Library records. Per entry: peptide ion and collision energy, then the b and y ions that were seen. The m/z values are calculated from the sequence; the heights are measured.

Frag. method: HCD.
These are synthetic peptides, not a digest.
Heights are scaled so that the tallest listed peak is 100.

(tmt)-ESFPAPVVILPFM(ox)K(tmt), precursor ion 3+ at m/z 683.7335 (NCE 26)
<peaks>
335.693|1 y3^2+
376.276|5 y1
384.220|42 y4^2+
440.762|16 y5^2+
523.311|5 y2
593.313|4 b3
644.899|1 y9^2+
670.380|4 y3
761.403|22 b5
767.432|100 y4
880.516|14 y5
957.524|19 b7
993.600|4 y6
1056.593|22 b8
1092.669|1 y7
1169.677|11 b9
1282.761|11 b10
</peaks>

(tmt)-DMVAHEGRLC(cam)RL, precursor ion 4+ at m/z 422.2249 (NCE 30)
<peaks>
132.102|6 y1
224.620|6 y3^2+
288.203|1 y2
345.197|43 b1
347.519|54 y8^3+
371.198|20 y9^3+
387.724|23 y6^2+
392.205|8 b5^2+
448.234|16 y3
452.245|58 y7^2+
456.726|4 b6^2+
476.238|72 b2
520.775|100 y8^2+
556.293|99 y9^2+
561.318|3 y4
575.306|52 b3
605.827|11 y10^2+
646.343|32 b4
671.348|4 y11^2+
</peaks>

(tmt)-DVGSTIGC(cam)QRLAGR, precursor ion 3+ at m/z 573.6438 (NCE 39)
<peaks>
175.119|50 y1
232.140|15 y2
286.685|4 y5^2+
303.178|23 y3
345.197|46 b1
350.714|12 y6^2+
416.262|42 y4
430.730|4 y7^2+
444.266|15 b2
459.240|12 y8^2+
501.287|23 b3
515.782|8 y9^2+
566.306|4 y10^2+
588.319|38 b4
609.822|8 y11^2+
638.333|31 y12^2+
652.335|15 b10^2+
687.867|100 y13^2+
689.367|77 b5
708.877|8 b11^2+
744.396|8 b12^2+
772.906|27 b13^2+
802.451|12 b6
859.472|12 b7
</peaks>

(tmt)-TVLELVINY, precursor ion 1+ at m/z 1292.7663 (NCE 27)
<peaks>
331.218|2 b1
430.286|7 b2
543.370|9 b3
672.413|27 b4
785.497|53 b5
884.565|100 b6
997.649|70 b7
1111.692|29 b8
</peaks>

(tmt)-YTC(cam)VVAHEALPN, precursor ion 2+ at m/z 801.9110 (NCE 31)
<peaks>
230.114|21 y2
343.198|3 y3
530.776|19 b7^2+
595.297|64 b8^2+
630.816|100 b9^2+
654.312|1 b3
687.358|24 b10^2+
753.380|5 b4
852.449|8 b5
923.486|15 b6
1060.545|2 b7
1189.587|2 b8
1260.624|3 b9
1373.708|2 b10
</peaks>

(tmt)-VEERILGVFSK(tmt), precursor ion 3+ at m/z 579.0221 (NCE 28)
<peaks>
305.692|17 y3^2+
329.239|24 b1
372.216|48 b4^2+
376.276|30 y1
428.758|6 b5^2+
458.281|77 b2
463.308|48 y2
485.300|15 b6^2+
513.811|13 b7^2+
563.345|24 b8^2+
574.871|46 y8^2+
587.324|25 b3
610.376|89 y3
636.879|12 b9^2+
639.393|100 y9^2+
703.914|13 y10^2+
709.445|11 y4
766.466|38 y5
879.550|12 y6
992.634|9 y7
</peaks>

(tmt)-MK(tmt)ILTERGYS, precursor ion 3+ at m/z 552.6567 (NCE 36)
<peaks>
106.050|33 y1
269.113|22 y2
359.738|76 b2^2+
361.211|34 b1
416.280|76 b3^2+
472.822|88 b4^2+
482.236|50 y4
523.346|63 b5^2+
587.867|100 b6^2+
611.278|7 y5
648.380|43 y9^2+
712.326|38 y6
825.410|43 y7
938.494|25 y8
</peaks>

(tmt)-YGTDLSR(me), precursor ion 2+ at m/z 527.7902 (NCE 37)
<peaks>
189.135|77 y1
276.167|4 y2
389.251|75 y3
393.234|15 b1
450.255|5 b2
504.278|7 y4
551.303|6 b3
605.325|2 y5
662.347|22 y6
666.330|100 b4
779.414|19 b5
866.446|15 b6
</peaks>

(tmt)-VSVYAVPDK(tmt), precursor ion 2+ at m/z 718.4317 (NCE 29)
<peaks>
329.239|36 b1
376.276|67 y1
416.271|15 b2
491.303|2 y2
515.339|28 b3
588.355|100 y3
678.402|27 b4
687.424|23 y4
749.440|41 b5
758.461|21 y5
848.508|73 b6
921.524|26 y6
1020.593|7 y7
1060.588|32 b8
1107.625|25 y8
</peaks>

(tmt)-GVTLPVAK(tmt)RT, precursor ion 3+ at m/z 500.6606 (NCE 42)
<peaks>
276.167|5 y2
287.192|16 b1
386.260|39 b2
450.795|19 y6^2+
487.308|100 b3
507.337|11 y7^2+
557.861|10 y8^2+
600.392|99 b4
607.395|5 y9^2+
612.908|14 b8^2+
633.424|2 y3
697.445|3 b5
704.462|7 y4
796.513|12 b6
803.530|5 y5
867.550|7 b7
900.583|56 y6
1013.667|10 y7
1114.715|12 y8
</peaks>

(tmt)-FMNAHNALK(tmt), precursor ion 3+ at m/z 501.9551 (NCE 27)
<peaks>
337.724|1 y4^2+
376.276|44 y1
377.239|1 b1
406.253|24 y5^2+
415.713|62 b5^2+
441.772|4 y6^2+
472.734|100 b6^2+
489.360|59 y2
508.253|74 b7^2+
560.397|57 y3
564.313|2 y8^2+
564.795|9 b8^2+
622.322|12 b3
674.440|54 y4
693.359|54 b4
811.499|2 y5
830.418|4 b5
</peaks>

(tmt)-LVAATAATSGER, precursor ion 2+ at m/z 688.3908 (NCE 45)
<peaks>
175.119|82 y1
304.162|4 y2
343.254|100 b1
361.183|9 y3
442.323|39 b2
448.215|9 y4
513.360|28 b3
549.263|4 y5
584.397|20 b4
620.300|4 y6
685.445|16 b5
691.337|4 y7
756.482|8 b6
792.385|4 y8
827.519|4 b7
863.422|5 y9
934.459|8 y10
1033.527|6 y11
1201.663|2 b11
</peaks>